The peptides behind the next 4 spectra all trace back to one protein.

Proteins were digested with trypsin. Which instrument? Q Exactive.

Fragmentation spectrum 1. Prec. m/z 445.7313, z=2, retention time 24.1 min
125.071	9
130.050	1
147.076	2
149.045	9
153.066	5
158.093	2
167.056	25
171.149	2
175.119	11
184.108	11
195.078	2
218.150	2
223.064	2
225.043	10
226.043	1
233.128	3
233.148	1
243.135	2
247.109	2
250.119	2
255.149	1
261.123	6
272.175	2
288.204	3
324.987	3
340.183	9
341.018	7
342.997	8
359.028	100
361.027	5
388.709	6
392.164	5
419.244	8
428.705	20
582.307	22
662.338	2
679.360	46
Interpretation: NPPYMIR (very high)
Fragment matches: 175.119 y_1, 288.204 y_2, 419.244 y_3, 582.307 y_4, 679.360 y_5, 340.183 y_5++, 388.709 y_6++, 158.093 y_1-NH3, 662.338 y_5-NH3, 195.078 b_2-NH3, 184.108 a_2, 392.164 internal PYM

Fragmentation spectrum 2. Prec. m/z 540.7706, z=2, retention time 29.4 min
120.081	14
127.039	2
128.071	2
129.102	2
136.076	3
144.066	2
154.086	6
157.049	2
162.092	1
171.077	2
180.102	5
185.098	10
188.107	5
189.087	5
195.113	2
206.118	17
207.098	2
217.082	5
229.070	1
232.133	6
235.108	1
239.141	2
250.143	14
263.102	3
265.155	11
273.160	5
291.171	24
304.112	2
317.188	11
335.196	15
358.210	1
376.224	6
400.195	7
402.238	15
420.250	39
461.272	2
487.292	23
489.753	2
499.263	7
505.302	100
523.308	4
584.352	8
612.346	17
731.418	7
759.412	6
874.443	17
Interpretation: RGGEVLFDTS (very high)
Fragment matches: 207.098 y_2, 400.195 b_4, 499.263 b_5, 612.346 b_6, 759.412 b_7, 874.443 b_8, 189.087 y_2-H2O, 304.112 y_3-H2O, 584.352 a_6, 731.418 a_7, 120.081 Imm-F

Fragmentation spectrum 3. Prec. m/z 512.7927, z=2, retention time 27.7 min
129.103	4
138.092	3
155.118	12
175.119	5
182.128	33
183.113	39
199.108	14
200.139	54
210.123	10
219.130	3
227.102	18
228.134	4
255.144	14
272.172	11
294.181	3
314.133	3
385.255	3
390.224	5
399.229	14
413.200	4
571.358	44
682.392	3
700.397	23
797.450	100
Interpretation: QVPESVLPR (very high)
Fragment matches: 175.119 y_1, 272.172 y_2, 385.255 y_3, 571.358 y_5, 700.397 y_6, 797.450 y_7, 399.229 y_7++, 228.134 b_2, 255.144 y_2-NH3, 682.392 y_6-H2O, 390.224 y_7-H2O++, 210.123 b_2-H2O, 200.139 a_2, 199.108 internal PE-CO, 227.102 internal PE, 314.133 internal PES, 413.200 internal VPES

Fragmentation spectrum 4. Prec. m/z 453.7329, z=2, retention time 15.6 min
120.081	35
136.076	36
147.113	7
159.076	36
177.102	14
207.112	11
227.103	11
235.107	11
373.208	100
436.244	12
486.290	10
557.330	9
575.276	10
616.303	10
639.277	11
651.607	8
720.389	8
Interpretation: DAYAIPEK (very high)
Fragment matches: 147.113 y_1, 373.208 y_3, 486.290 y_4, 557.330 y_5, 720.389 y_6, 159.076 a_2, 207.112 internal AY-CO, 227.103 internal PE, 235.107 internal AY, 136.076 Imm-Y

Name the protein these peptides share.
Probable alpha/beta-glucosidase agdC (agdC, Q4WRH9, Aspergillus fumigatus).

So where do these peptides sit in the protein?
QVPESVLPR (87-95), RGGEVLFDTS (123-132), DAYAIPEK (180-187), NPPYMIR (492-498).

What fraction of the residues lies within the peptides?
covered=34; length=881 residues; coverage=4%